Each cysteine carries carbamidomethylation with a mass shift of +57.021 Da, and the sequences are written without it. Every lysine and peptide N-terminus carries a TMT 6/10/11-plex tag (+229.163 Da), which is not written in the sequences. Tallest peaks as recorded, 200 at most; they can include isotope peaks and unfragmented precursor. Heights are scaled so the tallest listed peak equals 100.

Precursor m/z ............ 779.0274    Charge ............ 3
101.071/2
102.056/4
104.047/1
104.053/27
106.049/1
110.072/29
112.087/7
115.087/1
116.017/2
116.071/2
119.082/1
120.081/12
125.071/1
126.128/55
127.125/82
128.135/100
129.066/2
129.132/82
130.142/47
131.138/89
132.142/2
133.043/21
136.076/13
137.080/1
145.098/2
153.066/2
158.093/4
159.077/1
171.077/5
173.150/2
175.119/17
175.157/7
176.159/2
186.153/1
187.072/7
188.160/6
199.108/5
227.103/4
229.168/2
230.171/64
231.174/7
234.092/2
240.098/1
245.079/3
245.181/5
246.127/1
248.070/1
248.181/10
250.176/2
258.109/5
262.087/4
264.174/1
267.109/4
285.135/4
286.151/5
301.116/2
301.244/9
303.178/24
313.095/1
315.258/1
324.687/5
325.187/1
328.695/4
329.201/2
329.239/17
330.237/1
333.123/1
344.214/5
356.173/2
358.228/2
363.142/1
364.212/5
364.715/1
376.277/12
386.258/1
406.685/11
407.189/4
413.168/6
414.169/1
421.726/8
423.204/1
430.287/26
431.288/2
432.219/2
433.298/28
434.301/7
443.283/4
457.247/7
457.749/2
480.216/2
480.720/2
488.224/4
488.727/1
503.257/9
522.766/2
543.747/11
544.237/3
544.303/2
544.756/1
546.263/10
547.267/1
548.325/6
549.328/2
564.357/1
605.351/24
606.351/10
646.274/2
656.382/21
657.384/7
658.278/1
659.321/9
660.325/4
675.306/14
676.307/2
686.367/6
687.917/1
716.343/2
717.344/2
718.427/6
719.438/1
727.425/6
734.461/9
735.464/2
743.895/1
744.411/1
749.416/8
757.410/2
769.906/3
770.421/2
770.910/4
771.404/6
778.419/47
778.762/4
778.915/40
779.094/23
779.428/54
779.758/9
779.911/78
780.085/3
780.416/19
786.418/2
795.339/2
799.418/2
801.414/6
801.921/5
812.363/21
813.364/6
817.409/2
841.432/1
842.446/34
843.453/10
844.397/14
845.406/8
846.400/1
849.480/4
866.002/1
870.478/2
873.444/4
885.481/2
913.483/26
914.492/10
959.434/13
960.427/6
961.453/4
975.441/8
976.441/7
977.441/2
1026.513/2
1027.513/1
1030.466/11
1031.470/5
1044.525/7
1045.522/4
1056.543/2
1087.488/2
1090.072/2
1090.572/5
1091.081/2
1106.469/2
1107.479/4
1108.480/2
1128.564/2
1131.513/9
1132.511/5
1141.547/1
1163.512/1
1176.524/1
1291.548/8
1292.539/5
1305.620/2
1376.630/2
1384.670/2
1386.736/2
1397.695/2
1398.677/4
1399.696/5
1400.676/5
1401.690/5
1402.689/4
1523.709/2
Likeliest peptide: VTPEADAMCTAFHENEQR
P(correct): 0.99
Modifications: only the fixed ones
Theoretical neutral mass: 2334.0572 Da
Backbone bonds with an ion: 16 of 17
Taxon: Felis catus
Observed mass: 2334.060 Da
Order taken from the database: P3-E4
Ion assignments: 128.135 is tag reporter | 131.138 is tag reporter | 127.125 is tag reporter | 129.132 is tag reporter | 230.171 is whole tag | 126.128 is tag reporter | 130.142 is tag reporter | 842.446 is b6 | 110.072 is imm H | 104.053 is imm M | 430.287 is b2 | 913.483 is b7 | 303.178 is y2 | 812.363 is y6 | 133.043 is imm C(cam) | 656.382 is b4 | 175.119 is y1 | 329.239 is b1 | 675.306 is y5 | 959.434 is y7 | 120.081 is imm F | 1030.466 is y8 | 406.685 is y6 2+ | 914.492 is b7 isotope | 843.453 is b6 isotope | 546.263 is y4 | 1131.513 is y9 | 301.244 is a1 | 1291.548 is y10 | 1044.525 is b8 | 112.087 is imm R-NH3 | 187.072 is int. AD | 657.384 is b4 isotope | 231.174 is whole tag isotope | 727.425 is b5 | 413.168 is int. PEAD | 813.364 is y6 isotope | 199.108 is int. TP | 1031.470 is y8 isotope | 1132.511 is y9 isotope | 286.151 is y2-NH3 | 258.109 is int. EQ | 158.093 is y1-NH3 | 227.103 is int. PE | 407.189 is y6 2+ isotope | 1045.522 is b8 isotope | 262.087 is int. CT | 102.056 is imm E | 267.109 is int. HE | 285.135 is int. FH | 132.142 is tag reporter isotope | 101.071 is imm Q | 646.274 is y10 2+ | 676.307 is y5 isotope | 234.092 is int. CT-CO | 795.339 is y6-NH3 | 432.219 is y3 | 1026.513 is b8-H2O | 1523.709 is b12 | 356.173 is int. AFH | 431.288 is b2 isotope | 480.720 is y7 2+ isotope | 480.216 is y7 2+ | 1376.630 is b11 | 1027.513 is b8-H2O isotope | 159.077 is int. AD-CO | 547.267 is y4 isotope | 658.278 is y5-NH3 | 333.123 is int. CTA | 414.169 is int. PEAD isotope | 240.098 is int. EQ-H2O

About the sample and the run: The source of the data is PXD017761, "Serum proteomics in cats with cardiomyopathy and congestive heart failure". The sample was taken from Felis catus. Conditions of this sample: material: serum. The peptides result from digestion with trypsin. Recorded on Q Exactive.